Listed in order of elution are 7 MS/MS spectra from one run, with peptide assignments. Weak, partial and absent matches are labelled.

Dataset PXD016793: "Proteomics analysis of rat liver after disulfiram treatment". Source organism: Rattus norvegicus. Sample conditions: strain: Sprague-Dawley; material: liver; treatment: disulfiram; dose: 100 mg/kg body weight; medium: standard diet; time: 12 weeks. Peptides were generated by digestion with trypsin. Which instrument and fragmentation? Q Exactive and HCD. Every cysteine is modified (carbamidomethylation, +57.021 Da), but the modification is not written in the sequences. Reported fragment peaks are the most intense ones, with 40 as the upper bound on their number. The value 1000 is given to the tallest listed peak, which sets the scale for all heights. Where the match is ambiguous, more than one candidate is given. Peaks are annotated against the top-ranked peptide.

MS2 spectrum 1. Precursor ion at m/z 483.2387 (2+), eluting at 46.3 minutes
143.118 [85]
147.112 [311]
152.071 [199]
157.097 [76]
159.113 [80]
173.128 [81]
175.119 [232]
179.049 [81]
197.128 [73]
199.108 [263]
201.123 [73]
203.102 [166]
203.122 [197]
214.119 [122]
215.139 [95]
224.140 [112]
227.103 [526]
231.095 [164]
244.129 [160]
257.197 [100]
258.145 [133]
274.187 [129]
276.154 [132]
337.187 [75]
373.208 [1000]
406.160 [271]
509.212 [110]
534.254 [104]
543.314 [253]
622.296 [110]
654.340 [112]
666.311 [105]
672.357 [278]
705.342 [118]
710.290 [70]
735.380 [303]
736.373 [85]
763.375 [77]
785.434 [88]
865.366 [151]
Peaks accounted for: 175.119 is y1, 509.212 is y4, 622.296 is y5, 735.380 is y6, 231.095 is b2, 203.102 is a2
Sequence: TELLSCSR
Confidence: 80%
Other contenders: none of these (20%)

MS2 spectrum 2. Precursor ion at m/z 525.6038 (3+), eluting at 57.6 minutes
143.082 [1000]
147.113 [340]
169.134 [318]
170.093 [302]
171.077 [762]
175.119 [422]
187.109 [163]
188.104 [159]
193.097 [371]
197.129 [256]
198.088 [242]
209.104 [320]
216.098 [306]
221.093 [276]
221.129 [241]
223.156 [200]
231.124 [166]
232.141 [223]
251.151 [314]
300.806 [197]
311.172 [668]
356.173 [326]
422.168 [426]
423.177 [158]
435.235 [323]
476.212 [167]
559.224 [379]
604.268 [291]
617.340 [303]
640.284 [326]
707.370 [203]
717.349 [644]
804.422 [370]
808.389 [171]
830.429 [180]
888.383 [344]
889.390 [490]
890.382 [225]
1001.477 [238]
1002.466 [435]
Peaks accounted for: 147.113 is y1, 707.370 is y7, 804.422 is y8, 640.284 is b5-H2O
Sequence: YNDKHIPGSPFTAK
Confidence: 60%
Other contenders: none of these (40%)

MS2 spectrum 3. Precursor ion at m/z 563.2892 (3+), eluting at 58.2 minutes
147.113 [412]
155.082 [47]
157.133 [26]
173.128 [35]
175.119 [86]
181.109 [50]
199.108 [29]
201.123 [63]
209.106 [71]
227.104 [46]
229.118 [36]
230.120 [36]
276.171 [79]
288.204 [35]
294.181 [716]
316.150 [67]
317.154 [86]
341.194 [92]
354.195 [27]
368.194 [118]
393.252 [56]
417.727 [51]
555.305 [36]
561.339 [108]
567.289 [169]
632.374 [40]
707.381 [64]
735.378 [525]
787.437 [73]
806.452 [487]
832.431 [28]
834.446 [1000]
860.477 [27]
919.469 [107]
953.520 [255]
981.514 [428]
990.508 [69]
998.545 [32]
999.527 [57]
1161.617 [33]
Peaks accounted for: 175.119 is y1, 632.374 is y5, 860.477 is y7, 1161.617 is y10, 155.082 is b2-H2O
Sequence: ATQPETAEEVTDLKR
Confidence: 55%
Other contenders: none of these (45%)

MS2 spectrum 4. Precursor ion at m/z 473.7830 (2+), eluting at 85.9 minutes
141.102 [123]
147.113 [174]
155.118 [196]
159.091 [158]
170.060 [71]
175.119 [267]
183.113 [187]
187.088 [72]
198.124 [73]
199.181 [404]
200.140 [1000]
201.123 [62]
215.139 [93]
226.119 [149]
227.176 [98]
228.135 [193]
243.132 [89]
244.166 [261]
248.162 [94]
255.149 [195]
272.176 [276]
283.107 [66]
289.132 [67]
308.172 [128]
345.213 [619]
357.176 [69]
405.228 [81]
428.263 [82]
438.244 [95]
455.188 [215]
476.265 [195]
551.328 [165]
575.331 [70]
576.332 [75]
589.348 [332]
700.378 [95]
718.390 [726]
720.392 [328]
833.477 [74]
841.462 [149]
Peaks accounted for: 147.113 is y1, 248.162 is y2, 345.213 is y3, 720.392 is y6, 833.477 is y7, 227.176 is b2, 199.181 is a2
Sequence: IIEFVPTK
Confidence: 80%
Other contenders: none of these (20%)

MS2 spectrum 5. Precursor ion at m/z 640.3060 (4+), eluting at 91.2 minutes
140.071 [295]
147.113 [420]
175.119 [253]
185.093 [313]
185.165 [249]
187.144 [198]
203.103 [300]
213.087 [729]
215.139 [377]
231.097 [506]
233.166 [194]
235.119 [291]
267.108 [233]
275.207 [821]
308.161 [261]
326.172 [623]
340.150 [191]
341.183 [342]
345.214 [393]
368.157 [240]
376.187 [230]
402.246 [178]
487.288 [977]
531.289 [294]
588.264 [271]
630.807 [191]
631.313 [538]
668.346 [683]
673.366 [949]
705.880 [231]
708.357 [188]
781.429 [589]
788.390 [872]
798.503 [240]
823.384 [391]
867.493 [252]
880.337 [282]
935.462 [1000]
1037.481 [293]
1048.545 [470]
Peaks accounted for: 175.119 is y1, 402.246 is y3, 531.289 is y4, 668.346 is y5, 781.429 is y6, 705.880 is y12++, 235.119 is b2, 1048.545 is y9-NH3
Sequence: HPEMADQAHMPFTNAVIHEVQR
Confidence: 90%
Precursor mass error: -0.2 ppm; Bond coverage: 7 of 21
Looks chimeric with: ETLFDWPDKK (2+), giving 147.113 is y1, 231.097 is b2, 275.207 is y2, 487.288 is y4, 673.366 is y5, 788.390 is y6, 935.462 is y7

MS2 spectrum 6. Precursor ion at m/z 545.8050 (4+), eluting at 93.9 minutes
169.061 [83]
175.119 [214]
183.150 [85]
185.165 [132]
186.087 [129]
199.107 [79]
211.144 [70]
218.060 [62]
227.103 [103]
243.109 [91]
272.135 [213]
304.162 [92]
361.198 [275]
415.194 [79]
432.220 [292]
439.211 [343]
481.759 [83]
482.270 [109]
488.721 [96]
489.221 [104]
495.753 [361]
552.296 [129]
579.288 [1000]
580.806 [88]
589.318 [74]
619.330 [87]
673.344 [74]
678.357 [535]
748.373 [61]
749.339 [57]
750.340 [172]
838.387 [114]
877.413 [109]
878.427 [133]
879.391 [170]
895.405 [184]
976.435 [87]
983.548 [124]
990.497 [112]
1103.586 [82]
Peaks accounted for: no assignments
Sequence: unknown

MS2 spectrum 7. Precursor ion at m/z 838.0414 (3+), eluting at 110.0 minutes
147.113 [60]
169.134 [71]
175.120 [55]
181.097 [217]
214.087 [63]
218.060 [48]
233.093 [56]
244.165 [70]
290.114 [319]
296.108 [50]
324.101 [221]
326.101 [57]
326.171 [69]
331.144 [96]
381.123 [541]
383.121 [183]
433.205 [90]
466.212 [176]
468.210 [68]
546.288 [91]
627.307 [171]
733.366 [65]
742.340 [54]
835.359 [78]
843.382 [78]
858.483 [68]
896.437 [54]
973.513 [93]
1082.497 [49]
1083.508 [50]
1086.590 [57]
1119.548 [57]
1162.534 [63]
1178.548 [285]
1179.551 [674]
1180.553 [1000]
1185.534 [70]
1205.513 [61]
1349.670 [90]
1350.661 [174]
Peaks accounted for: 147.113 is y1, 244.165 is y2, 627.307 is y6, 742.340 is y7, 843.382 is y8, 1205.513 is y12, 835.359 is b7
Sequence: FM[+15.9949]SPDQLPVEFGGTM[+15.9949]TDPDGNPK
Confidence: 90%
Precursor mass error: +3.6 ppm; Bond coverage: 7 of 22